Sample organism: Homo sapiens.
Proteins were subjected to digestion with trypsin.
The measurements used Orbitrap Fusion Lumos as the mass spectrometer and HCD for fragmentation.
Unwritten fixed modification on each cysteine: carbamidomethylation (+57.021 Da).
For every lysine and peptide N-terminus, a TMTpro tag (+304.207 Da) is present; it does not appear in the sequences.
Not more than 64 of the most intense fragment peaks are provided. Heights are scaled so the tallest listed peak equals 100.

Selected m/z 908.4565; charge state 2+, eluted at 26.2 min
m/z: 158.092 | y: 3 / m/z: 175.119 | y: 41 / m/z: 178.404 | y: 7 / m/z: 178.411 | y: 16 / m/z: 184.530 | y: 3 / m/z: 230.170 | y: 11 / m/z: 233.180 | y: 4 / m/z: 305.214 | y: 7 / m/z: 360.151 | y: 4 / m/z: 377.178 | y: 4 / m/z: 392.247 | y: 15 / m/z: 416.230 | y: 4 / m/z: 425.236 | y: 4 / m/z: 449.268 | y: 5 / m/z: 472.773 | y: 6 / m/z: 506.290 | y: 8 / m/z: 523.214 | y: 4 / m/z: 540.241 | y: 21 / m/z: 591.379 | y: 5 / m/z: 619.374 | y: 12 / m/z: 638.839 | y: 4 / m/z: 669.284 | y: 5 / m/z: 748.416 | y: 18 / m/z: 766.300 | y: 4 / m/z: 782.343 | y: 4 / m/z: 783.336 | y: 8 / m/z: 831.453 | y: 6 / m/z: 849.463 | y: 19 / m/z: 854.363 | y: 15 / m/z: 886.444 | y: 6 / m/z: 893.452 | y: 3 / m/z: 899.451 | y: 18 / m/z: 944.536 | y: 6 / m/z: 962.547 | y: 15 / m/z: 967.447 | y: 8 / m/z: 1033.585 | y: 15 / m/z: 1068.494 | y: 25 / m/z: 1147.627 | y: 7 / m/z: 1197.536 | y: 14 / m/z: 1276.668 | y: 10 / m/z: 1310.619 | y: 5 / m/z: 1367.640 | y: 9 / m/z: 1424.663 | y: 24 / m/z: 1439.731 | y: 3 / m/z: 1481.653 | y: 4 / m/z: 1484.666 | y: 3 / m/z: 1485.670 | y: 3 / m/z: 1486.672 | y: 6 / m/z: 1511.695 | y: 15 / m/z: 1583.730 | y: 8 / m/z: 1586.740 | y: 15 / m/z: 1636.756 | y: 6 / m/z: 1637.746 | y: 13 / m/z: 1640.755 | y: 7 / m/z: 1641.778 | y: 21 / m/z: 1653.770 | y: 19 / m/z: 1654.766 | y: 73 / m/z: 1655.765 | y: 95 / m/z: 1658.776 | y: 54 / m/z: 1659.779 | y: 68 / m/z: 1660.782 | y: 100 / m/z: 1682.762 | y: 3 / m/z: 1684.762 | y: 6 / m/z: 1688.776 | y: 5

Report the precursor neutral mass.
In daltons, 1814.898, from (m/z − 1.00728) × 2.

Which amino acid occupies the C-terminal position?
R, arginine.

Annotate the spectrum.
y1 +R: 175.119
y3 +SD: 377.178
y4 +Y: 540.241
y5 +E: 669.284
y7 +AN: 854.363
y8 +I: 967.447
y9 +T: 1068.494
y10 +E: 1197.536
y11 +I: 1310.619
y12 +G: 1367.640
y13 +G: 1424.663
b1 +S: 392.247
b2 +G: 449.268
b3 +G: 506.290
b4 +I: 619.374
b5 +E: 748.416
b6 +T: 849.463
b7 +I: 962.547
b8 +A: 1033.585
b9 +N: 1147.627
b10 +E: 1276.668
b11 +Y: 1439.731
b13 +SD: 1641.778
y1-17: 158.092
y3-17: 360.151
y4-17: 523.214
y6-17: 766.300
b6-18: 831.453
b7-18: 944.536
a4: 591.379
p-18^2: 899.451
tag ion: 305.214

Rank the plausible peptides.
SGGIETIANEYSDR
Reliability: 0.99
Next best: none in contention